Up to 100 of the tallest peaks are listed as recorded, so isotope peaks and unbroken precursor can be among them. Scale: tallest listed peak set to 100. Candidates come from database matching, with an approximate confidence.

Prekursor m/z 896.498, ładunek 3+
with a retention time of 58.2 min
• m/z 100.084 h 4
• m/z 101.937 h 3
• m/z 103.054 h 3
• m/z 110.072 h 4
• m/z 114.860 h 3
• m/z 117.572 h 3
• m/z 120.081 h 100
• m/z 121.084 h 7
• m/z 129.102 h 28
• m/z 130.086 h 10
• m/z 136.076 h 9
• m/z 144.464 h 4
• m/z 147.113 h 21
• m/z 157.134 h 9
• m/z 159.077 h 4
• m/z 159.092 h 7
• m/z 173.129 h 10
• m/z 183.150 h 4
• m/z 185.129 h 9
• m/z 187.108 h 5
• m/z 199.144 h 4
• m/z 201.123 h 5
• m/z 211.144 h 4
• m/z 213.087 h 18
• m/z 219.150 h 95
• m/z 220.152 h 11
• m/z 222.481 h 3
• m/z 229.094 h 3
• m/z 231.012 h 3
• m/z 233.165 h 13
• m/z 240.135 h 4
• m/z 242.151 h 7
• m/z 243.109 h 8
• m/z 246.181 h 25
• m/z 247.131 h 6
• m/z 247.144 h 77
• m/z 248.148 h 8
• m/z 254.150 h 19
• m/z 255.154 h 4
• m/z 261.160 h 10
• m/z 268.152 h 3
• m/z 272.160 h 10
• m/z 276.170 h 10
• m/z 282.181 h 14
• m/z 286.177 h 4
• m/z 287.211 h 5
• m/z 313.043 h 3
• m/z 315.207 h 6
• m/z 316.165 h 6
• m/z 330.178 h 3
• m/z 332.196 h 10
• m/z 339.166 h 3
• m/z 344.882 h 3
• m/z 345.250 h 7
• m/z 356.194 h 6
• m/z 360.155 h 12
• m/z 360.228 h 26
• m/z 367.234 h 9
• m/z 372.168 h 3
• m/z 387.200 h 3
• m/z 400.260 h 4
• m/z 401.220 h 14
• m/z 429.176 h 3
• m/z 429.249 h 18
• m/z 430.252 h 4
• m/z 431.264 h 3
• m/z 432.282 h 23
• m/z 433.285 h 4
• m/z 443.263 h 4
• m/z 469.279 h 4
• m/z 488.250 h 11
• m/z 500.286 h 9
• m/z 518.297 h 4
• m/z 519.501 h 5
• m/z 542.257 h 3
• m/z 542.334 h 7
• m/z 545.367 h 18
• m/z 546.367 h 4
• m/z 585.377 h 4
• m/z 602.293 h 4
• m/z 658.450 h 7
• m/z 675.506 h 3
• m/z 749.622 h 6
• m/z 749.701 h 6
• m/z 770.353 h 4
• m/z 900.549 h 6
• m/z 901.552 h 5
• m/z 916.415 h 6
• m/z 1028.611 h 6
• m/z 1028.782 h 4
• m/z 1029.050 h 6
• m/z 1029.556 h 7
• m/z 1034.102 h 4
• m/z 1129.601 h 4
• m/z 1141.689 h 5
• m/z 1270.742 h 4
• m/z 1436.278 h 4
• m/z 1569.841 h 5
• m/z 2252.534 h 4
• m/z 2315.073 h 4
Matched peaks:
ion	m/z
y(1)	147.113
y(2)	246.181
y(3)	345.250
y(3)²⁺	173.129
y(4)	432.282
y(5)	545.367
y(6)	658.450
y(8)	900.549
y(9)	1028.611
y(10)	1141.689
y(11)	1270.742
y(18)²⁺	1029.050
b(2)	247.144
b(3)	360.228
b(4)	431.264
b(5)	518.297
y(1)-H2O	129.102
y(1)-NH3	130.086
b(5)-H2O	500.286
a(2)	219.150
LA-CO internal	157.134
AS internal	159.077
LP-CO internal	183.150
LA internal	185.129
SV internal	187.108
VV internal	199.144
SL internal	201.123
LP internal	211.144
PD internal	213.087
NN internal	229.094
FL-CO internal	233.165
LQ internal	242.151
QN internal	243.109
LAS-H2O internal	254.150
FL internal	261.160
LAS internal	272.160
FK internal	276.170
SVV internal	286.177
FLA internal	332.196
LQN internal	356.194
PDF internal	360.155
NNAE internal	429.176
NQIL internal	469.279
PDFK internal	488.250
PDFKN internal	602.293
immonium F	120.081
immonium F 13C	121.084
a(2) 13C	220.152
b(2) 13C	248.148
LAS-H2O internal 13C	255.154
y(4) 13C	433.285
y(5) 13C	546.367
y(8) 13C	901.552
y(18)²⁺ 13C	1029.556
Best match: VFLASLPDFKNNAELQNQILSVVK [very strong]
Modifications: none
Theoretical neutral mass: 2686.4694 Da
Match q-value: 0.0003
From protein: Uncharacterized protein (BOX15_Mlig012040g2, A0A267GB91)
Protein's organism: Macrostomum lignano
Order not shown by the fragments: V1-F2, P7-A13, N17-Q18

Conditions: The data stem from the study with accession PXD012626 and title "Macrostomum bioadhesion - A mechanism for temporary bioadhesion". This one is from Macrostomum lignano. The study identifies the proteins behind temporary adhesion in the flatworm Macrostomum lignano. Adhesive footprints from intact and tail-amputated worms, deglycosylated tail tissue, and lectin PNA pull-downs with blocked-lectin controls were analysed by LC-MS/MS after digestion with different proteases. Experimental condition: strain: DV1. Enzyme used for proteolysis: trypsin. Setup: Q Exactive, HCD.